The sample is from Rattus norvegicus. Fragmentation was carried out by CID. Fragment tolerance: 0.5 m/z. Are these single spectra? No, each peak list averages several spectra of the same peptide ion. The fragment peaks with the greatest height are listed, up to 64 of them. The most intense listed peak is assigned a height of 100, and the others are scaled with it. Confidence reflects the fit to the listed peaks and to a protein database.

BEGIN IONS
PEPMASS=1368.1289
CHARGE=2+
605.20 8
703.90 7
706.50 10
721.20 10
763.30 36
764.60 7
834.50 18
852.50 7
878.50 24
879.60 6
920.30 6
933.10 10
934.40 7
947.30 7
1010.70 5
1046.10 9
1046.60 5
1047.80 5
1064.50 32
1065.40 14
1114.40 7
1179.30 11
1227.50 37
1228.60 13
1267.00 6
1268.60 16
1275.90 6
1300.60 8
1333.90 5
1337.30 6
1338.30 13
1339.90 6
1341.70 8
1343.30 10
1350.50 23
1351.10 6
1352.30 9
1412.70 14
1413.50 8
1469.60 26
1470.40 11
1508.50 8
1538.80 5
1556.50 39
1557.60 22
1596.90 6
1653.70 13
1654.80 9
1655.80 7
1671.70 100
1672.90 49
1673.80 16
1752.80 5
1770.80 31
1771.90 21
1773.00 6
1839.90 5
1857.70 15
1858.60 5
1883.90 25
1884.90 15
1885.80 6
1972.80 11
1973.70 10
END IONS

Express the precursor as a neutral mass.
M = (m/z − 1.00728) × 2 = 2734.243 Da.

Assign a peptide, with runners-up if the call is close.
LSLDEMYLVDSGGQYWDGTTDITR
Confidence in the match: confident, 99%
Lower-ranked matches: none in contention

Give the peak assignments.
605.20: y5, 706.50: y6, 763.30: y7, 878.50: y8, 1227.50: y10, 1412.70: y12, 1469.60: y13, 1556.50: y14, 1671.70: y15, 1770.80: y16, 1883.90: y17, 852.50: b7, 1179.30: b10, 1508.50: b14, 1857.70: b16, 1972.80: b17, 1538.80: y14-H2O, 1752.80: y16-H2O, 834.50: b7-H2O, 947.30: b8-H2O, 1839.90: b16-H2O, 1064.50: y9 or b9, 1653.70: b15-H2O or y15-H2O, 879.60: y8 13C, 1228.60: y10 13C, 1413.50: y12 13C, 1470.40: y13 13C, 1557.60: y14 13C, 1771.90: y16 13C, 1858.60: b16 13C, 1884.90: y17 13C, 1973.70: b17 13C

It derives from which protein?
Xaa-Pro aminopeptidase 2 (Xpnpep2, Q99MA2), residues 441 to 464.

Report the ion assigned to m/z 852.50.
It is b7 at m/z 852.50: the first 7 residues (LSLDEMY), charge 1+.

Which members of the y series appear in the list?
y5, y6, y7, y8, y10, y12, y13, y14, y15, y16 and y17.

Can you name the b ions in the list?
b7, b10, b14, b16 and b17.